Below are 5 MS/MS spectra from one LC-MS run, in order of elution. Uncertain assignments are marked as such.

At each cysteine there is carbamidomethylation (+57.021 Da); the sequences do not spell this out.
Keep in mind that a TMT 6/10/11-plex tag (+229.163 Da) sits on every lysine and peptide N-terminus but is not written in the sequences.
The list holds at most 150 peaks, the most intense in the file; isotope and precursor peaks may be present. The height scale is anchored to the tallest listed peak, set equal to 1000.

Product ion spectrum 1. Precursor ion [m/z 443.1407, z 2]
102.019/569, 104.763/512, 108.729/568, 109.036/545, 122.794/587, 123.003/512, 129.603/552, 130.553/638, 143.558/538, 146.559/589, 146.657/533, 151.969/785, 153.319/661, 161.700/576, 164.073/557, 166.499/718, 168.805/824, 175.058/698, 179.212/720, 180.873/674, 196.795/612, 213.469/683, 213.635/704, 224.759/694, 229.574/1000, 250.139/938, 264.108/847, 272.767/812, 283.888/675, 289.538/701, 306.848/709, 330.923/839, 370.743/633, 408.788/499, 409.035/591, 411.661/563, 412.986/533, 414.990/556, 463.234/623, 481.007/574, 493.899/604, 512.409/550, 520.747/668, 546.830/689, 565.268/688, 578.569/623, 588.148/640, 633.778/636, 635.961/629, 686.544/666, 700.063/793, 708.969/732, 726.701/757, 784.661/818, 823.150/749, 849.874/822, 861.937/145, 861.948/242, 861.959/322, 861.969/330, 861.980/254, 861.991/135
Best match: no confident match

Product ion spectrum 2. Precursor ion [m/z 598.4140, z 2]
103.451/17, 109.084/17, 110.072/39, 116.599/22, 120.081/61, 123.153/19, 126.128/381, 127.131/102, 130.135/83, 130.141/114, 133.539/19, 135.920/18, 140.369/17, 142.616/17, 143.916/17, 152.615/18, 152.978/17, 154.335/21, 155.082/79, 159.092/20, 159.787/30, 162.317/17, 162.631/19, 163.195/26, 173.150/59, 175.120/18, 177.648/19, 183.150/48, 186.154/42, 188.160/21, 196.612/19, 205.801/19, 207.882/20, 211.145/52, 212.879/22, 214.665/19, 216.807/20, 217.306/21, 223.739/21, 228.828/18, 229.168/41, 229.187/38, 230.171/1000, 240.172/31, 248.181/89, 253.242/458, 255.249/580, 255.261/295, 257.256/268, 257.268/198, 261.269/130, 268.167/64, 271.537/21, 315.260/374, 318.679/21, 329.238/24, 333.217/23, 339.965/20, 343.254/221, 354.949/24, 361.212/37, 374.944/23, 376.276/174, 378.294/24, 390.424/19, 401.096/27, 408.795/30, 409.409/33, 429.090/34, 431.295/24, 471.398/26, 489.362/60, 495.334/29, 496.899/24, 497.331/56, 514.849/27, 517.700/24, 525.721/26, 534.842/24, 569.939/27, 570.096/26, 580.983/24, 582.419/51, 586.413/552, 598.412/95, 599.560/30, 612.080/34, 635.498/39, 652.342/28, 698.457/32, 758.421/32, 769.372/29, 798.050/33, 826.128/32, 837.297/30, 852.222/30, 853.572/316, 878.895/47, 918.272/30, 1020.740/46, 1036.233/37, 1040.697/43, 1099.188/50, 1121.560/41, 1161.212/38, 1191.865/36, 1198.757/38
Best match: no confident match

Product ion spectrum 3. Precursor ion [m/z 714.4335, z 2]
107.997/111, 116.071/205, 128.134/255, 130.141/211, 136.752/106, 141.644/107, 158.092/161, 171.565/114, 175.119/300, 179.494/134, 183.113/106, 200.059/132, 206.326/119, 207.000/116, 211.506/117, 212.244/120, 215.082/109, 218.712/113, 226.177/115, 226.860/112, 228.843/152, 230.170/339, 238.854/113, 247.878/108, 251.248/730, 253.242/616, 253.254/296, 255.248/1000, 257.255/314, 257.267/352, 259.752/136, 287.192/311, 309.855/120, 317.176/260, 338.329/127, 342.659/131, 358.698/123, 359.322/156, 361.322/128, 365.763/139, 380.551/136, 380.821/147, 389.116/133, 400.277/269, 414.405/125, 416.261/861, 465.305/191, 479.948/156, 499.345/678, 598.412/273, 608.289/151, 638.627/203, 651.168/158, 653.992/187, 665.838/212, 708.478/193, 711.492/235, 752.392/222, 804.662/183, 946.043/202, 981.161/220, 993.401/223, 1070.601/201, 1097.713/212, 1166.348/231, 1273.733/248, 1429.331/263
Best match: GLVVLWDLGAR (0.90)
Molecular formula: C64[13C]4H111N16[15N]O16
Share of listed intensity explained: 26%
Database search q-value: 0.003
Annotated peaks:
128.134	reporter ion
130.141	reporter ion
158.092	y1-NH3
175.119	y1
230.170	whole tag
287.192	b1
400.277	b2
416.261	y4
499.345	b3
598.412	b4
711.492	b5

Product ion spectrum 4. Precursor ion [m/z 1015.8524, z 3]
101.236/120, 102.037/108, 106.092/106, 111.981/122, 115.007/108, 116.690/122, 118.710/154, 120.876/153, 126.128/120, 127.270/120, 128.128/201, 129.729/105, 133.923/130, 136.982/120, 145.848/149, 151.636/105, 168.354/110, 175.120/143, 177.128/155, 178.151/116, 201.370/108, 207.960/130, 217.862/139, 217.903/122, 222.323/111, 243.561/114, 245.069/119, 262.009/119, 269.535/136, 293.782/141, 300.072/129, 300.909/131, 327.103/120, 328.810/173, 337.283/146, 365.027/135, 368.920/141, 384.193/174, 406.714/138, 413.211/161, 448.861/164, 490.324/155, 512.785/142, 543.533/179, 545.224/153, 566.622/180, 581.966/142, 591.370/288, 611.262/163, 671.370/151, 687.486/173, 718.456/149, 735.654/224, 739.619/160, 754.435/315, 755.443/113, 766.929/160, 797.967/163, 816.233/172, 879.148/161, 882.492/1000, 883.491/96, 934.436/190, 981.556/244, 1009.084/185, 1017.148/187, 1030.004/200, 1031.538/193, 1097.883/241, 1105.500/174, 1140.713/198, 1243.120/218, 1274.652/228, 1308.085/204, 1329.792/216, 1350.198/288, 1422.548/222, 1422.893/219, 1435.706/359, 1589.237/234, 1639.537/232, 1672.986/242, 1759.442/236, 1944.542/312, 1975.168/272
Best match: FLTYQVLAQCGTPECSSTIMQILR (0.80) or another sequence or form (0.20)
Annotated peaks:
126.128	reporter ion
128.128	reporter ion
175.120	y1
490.324	b2
591.370	b3
754.435	b4
755.443	b4 isotope
882.492	b5
883.491	b5 isotope
981.556	b6

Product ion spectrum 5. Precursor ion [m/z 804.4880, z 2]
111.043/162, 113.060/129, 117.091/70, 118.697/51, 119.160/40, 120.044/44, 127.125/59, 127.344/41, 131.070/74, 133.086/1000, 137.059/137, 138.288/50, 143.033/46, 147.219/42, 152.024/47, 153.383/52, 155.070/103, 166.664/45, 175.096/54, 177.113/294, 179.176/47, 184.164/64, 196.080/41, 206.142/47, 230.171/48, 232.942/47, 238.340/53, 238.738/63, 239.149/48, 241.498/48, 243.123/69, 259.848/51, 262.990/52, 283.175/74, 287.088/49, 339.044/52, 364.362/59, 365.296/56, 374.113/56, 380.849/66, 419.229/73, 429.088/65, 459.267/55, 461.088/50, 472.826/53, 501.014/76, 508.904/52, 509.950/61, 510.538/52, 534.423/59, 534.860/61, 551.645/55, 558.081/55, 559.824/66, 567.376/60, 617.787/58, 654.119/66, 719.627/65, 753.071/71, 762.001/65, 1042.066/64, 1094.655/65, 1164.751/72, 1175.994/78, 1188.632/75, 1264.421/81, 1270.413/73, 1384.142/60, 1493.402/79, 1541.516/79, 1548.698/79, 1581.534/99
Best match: not identified

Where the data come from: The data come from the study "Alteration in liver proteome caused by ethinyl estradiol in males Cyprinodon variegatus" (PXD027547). The sample was sourced from Cyprinodon variegatus. Digest: trypsin. The spectra were recorded on LTQ Orbitrap Elite.